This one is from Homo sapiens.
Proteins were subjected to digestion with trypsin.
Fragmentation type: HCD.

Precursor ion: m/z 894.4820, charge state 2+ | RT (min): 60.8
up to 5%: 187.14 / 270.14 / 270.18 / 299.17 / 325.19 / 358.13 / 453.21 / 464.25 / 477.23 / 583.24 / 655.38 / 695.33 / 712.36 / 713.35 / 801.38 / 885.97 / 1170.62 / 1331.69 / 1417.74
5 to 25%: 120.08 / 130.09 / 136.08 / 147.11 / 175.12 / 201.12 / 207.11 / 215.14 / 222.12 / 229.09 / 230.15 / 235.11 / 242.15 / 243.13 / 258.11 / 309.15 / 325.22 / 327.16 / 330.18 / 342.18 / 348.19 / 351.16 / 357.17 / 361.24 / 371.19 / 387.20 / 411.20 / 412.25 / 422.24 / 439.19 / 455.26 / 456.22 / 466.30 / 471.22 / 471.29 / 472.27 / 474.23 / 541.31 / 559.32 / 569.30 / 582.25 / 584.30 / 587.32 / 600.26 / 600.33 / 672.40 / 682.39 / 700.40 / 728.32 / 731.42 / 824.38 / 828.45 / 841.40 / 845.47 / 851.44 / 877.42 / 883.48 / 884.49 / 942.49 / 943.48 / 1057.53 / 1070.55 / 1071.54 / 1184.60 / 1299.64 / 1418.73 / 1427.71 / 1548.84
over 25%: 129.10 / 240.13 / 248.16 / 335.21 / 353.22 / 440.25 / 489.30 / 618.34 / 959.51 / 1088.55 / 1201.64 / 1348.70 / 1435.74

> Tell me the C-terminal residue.
Lysine (K)

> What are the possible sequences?
(pyro)-QKISFLENNLEQLTK (confident)

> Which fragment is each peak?
120.08 immonium F
129.10 y1-H2O
130.09 y1-NH3
147.11 y1
187.14 LT-CO internal
201.12 IS internal
207.11 SF-CO internal
215.14 LT internal
222.12 b2-H2O
229.09 NN internal
230.15 y2-H2O
235.11 SF internal
240.13 b2
242.15 QL internal
243.13 LE internal
248.16 y2
258.11 EQ internal
325.22 a3
330.18 ISF-H2O internal
335.21 b3-H2O
342.18 NNL internal
348.19 ISF internal
353.22 b3
357.17 LEN internal
358.13 ENN internal
361.24 y3
371.19 LEQ internal
412.25 a4
422.24 b4-H2O
440.25 b4
471.22 LENN internal
471.29 y4-H2O
472.27 y4-NH3
477.23 SFLE internal
489.30 y4
559.32 a5
569.30 b5-H2O
587.32 b5
600.33 y5-H2O
618.34 y5
672.40 a6
682.39 b6-H2O
700.40 b6
731.42 y6
828.45 y7-NH3
845.47 y7
885.97 parent-NH3++
943.48 b8
959.51 y8
1057.53 b9
1070.55 y9-H2O
1071.54 y9-NH3
1088.55 y9
1170.62 b10
1184.60 y10-NH3
1201.64 y10
1299.64 b11
1331.69 y11-NH3
1348.70 y11
1427.71 b12
1435.74 y12

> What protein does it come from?
Kinesin-1 heavy chain (KIF5B, P33176), residues 830 to 844; the same sequence is also encoded elsewhere (other genes: 2).

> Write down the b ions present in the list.
b2, b3, b4, b5, b6, b8, b9, b10, b11 and b12.

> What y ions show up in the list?
y1, y2, y3, y4, y5, y6, y7, y8, y9, y10, y11 and y12.

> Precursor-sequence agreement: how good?
We calculate m/z 894.4805, so the error is +1.6 ppm.